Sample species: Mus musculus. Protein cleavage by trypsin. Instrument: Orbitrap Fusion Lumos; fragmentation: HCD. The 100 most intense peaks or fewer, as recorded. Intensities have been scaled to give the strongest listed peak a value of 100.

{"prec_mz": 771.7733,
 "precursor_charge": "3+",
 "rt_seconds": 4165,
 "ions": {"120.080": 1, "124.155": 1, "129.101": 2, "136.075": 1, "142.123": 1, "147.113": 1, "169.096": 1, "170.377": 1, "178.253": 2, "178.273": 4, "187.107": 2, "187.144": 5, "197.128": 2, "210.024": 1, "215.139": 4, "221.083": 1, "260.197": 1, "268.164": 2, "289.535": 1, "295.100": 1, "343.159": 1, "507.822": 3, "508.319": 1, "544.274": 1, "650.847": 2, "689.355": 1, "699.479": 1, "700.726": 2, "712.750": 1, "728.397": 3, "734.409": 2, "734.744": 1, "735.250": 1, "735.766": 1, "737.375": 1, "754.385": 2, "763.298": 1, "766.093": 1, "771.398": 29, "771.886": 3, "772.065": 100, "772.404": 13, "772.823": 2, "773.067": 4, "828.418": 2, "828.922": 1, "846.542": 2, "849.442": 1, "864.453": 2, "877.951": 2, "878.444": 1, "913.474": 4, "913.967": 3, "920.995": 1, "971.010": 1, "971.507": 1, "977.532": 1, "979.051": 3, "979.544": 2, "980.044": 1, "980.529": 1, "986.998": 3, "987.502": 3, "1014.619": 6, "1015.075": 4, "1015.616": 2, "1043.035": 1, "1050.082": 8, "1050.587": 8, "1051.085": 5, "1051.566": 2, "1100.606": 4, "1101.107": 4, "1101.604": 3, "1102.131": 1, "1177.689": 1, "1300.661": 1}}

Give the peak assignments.
y1 +K at 147.113 | y2 +I at 260.197 | y3++ +L at 187.144 | y6 +IVN at 699.479 | y7 +F at 846.542 | y9 +PA at 1014.619 | y9++ at 507.822 | y10 +Y at 1177.689 | y17++ at 979.051 | y19++ +AA at 1050.082 | y20++ +T at 1100.606 | b2 +IT at 215.139 | b16++ at 864.453 | b18++ +VN at 971.010 | y1-H2O at 129.101 | b2-H2O at 197.128 | b3-H2O at 268.164 | parent-NH3+++ at 766.093 | PA internal at 169.096 | Imm-F at 120.080 | Imm-Y at 136.075 | y9++ iso1 at 508.319 | b18++ iso1 at 971.507 | y9 iso1 at 1015.616 | y19++ iso1 at 1050.587 | y19++ iso2 at 1051.085 | y20++ iso1 at 1101.107 | y20++ iso2 at 1101.604

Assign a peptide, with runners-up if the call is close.
ITAASQEHGLKYPAFIVNLIK - 0.90

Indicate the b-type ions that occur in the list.
b2, b16 and b18.